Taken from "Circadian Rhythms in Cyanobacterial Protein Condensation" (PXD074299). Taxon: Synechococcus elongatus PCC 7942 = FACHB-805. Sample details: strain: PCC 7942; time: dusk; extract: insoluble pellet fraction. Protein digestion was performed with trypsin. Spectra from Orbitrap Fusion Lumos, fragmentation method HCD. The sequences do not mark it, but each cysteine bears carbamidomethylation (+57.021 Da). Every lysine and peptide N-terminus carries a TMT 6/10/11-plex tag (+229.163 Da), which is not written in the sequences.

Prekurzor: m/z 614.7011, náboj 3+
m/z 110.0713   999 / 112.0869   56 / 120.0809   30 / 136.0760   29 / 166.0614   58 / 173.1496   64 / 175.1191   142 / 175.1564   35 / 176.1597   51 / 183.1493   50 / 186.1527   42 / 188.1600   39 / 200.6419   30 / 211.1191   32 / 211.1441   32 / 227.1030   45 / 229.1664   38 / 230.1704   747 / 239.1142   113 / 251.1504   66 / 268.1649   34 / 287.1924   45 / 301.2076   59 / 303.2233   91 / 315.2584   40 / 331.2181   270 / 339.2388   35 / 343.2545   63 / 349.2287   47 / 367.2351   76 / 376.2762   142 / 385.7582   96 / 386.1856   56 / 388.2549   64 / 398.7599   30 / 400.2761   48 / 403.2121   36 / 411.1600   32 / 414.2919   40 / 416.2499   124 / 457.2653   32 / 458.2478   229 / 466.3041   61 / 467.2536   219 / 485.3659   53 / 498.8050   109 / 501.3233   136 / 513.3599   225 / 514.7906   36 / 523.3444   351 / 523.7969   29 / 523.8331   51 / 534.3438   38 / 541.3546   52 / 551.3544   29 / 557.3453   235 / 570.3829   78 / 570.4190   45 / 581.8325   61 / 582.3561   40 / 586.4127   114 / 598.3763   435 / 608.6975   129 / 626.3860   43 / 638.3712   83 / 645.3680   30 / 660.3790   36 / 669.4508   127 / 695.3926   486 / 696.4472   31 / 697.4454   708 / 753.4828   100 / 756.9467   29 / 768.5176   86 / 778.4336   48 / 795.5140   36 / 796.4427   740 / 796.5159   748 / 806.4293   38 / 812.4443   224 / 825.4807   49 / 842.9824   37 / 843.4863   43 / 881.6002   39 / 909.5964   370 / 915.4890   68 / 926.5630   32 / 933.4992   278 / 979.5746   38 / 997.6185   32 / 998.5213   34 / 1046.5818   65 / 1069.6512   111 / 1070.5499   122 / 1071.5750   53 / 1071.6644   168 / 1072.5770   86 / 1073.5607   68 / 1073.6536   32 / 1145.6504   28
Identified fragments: y_1 = 376.2762, y_2 = 523.3444, y_3 = 638.3712, y_4 = 695.3926, y_5 = 796.4427, y_6 = 933.4992, y_6++ = 467.2536, y_7 = 1046.5818, y_7++ = 523.7969, y_8 = 1145.6504, b_1 = 331.2181, b_3 = 541.3546, b_4 = 598.3763, b_5 = 697.4454, b_6 = 796.5159, b_7 = 909.5964, b_8++ = 523.8331, b_11++ = 660.3790, y_5-H2O = 778.4336, y_6-H2O = 915.4890, y_6-H2O++ = 458.2478, y_7-H2O++ = 514.7906, a_1 = 303.2233, a_2 = 400.2761, a_3 = 513.3599, a_4 = 570.3829, a_5 = 669.4508, a_6 = 768.5176, a_7 = 881.6002, parent-H2O+++ = 608.6975, internal PL-CO = 183.1493, internal HT-CO = 211.1191, internal PL = 211.1441, internal HT = 239.1142, internal IH = 251.1504, internal PLG = 268.1649, internal PLGV = 367.2351, internal HTGD = 411.1600, internal PLGVV = 466.3041, immonium H = 110.0713, immonium F = 120.0809, intact tag = 230.1704
First choice: TPLGVVIHTGDFK (confidence 0.99)
Modifications: only the fixed ones
Precursor error: -0.1 ppm
Backbone bonds with an ion: 11 of 12
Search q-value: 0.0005
Neutral mass: 1841.081 Da
Residues whose order the peaks leave open: P2-L3
Probable co-eluting peptide: WPLAQPMR, 2+, precursor 614.35. Ions: y_1 = 175.1191, y_3 = 403.2121, b_3 = 626.3860, y_7 = 812.4443, b_5 = 825.4807